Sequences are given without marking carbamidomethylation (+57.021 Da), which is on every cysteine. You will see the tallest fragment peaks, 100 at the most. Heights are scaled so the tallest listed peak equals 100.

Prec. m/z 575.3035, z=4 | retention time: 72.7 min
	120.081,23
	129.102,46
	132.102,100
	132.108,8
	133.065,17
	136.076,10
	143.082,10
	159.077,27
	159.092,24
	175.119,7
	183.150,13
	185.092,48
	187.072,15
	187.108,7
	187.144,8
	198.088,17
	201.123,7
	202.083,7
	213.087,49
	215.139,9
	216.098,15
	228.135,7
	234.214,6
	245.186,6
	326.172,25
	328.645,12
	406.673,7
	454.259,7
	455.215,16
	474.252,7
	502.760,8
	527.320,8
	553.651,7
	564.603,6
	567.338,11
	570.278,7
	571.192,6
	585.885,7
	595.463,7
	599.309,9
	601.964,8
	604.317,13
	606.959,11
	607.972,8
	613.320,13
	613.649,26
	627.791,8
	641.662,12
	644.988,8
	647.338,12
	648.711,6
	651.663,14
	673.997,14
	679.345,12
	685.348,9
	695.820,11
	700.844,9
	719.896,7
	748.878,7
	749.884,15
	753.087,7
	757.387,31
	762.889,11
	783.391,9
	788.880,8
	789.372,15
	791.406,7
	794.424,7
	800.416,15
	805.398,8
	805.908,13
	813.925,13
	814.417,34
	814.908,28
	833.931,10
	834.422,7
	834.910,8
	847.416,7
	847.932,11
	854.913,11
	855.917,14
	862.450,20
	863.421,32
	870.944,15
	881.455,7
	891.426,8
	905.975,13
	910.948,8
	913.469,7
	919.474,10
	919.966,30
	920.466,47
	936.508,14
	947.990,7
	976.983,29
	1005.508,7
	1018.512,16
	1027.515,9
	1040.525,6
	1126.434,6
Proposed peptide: DPIENEEDRKKAVSNINTLL
Confidence: 90%
Other possibilities: nothing close
Elemental formula: C97H164N28O36
Precursor error: -0.6 ppm
Bond coverage: 9 of 19
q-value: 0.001
Measured neutral mass: 2297.185 Da
Fragment assignments: y1 +L (132.102) | y2 +L (245.186) | b2 +DP (213.087) | b3 +I (326.172) | b4 +E (455.215) | b13++ (762.889) | b15++ +SN (863.421) | b16++ +I (919.966) | b16+++ (613.649) | b17++ +N (976.983) | b17+++ (651.663) | b18++ +T (1027.515) | b18+++ (685.348) | b15-NH3++ (854.913) | b18-H2O++ (1018.512) | a2 (185.092) | b16++ M+1 (920.466)

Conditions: The sample was digested using Asp-N. Data were collected with HCD fragmentation on Orbitrap Exploris 480.